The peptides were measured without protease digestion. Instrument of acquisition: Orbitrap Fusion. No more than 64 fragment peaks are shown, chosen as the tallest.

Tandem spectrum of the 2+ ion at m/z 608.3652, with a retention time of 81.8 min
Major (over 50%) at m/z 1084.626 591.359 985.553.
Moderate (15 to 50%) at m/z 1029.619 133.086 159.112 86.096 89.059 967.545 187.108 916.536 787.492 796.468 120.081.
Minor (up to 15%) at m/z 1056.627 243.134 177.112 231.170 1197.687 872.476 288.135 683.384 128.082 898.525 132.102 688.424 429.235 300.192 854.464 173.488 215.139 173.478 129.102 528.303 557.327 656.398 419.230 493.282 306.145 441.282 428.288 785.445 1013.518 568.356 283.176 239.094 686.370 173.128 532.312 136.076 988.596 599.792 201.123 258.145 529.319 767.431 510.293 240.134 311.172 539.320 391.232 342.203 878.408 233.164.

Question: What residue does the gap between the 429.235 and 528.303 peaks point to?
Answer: Observed 99.068, residue mass 99.068, matched to valine (V).

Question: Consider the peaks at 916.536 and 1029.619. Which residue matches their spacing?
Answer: Subtraction gives 113.083, which matches the residue mass of leucine or isoleucine (L/I) (113.084).

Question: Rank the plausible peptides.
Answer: SVLEVEKSLVL (95%)

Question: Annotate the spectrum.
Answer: 1084.626 -> b10; 985.553 -> b9; 1029.619 -> y9; 159.112 -> a2; 86.096 -> imm L/I; 967.545 -> b9-18; 187.108 -> b2; 916.536 -> y8; 787.492 -> y7; 1056.627 -> a10; 243.134 -> int LE; 231.170 -> y2; 872.476 -> b8; 898.525 -> y8-18; 132.102 -> y1; 688.424 -> y6; 429.235 -> b4; 300.192 -> b3; 854.464 -> b8-18; 215.139 -> int LE-28; 528.303 -> b5; 493.282 -> b9^2; 428.288 -> int KSLV; 785.445 -> b7; 173.128 -> int SL-28; 201.123 -> int SL; 258.145 -> int EK; 767.431 -> b7-18; 510.293 -> b5-18; 240.134 -> int EK-18; 342.203 -> int VLE

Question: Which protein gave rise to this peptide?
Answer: Midasin (MDN1, Q9NU22), residues 1483 to 1493.

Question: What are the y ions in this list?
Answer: y1, y2, y6, y7, y8 and y9.